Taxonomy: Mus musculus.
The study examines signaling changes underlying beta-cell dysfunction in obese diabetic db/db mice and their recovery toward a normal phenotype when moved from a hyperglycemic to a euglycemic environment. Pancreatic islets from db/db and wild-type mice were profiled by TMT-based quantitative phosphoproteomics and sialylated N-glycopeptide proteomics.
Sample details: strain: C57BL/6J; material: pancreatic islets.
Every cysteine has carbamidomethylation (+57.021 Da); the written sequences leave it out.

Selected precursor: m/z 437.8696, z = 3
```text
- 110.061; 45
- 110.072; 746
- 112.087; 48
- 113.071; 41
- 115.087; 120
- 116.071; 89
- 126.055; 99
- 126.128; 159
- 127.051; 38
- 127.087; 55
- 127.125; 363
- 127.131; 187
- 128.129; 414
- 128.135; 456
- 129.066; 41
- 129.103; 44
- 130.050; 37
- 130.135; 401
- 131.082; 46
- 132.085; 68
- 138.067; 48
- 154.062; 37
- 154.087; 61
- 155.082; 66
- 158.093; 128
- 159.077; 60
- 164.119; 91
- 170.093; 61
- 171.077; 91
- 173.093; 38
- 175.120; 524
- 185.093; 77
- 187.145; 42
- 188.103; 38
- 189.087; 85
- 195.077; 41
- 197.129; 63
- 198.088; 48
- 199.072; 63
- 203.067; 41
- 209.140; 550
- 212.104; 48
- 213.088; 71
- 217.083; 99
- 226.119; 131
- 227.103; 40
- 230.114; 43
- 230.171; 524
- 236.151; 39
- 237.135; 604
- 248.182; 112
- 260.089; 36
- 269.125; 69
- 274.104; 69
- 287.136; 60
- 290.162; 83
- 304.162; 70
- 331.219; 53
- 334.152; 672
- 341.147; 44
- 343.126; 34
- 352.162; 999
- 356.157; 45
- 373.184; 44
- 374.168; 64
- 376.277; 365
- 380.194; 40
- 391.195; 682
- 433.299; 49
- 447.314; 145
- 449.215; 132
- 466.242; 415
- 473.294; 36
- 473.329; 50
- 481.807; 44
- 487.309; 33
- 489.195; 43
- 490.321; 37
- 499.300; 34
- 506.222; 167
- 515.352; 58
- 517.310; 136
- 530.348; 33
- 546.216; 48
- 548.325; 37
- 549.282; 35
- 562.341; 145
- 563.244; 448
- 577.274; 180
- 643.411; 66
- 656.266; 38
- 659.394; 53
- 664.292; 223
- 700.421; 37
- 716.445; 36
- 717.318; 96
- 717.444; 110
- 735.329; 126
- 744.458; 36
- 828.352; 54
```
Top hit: no confident match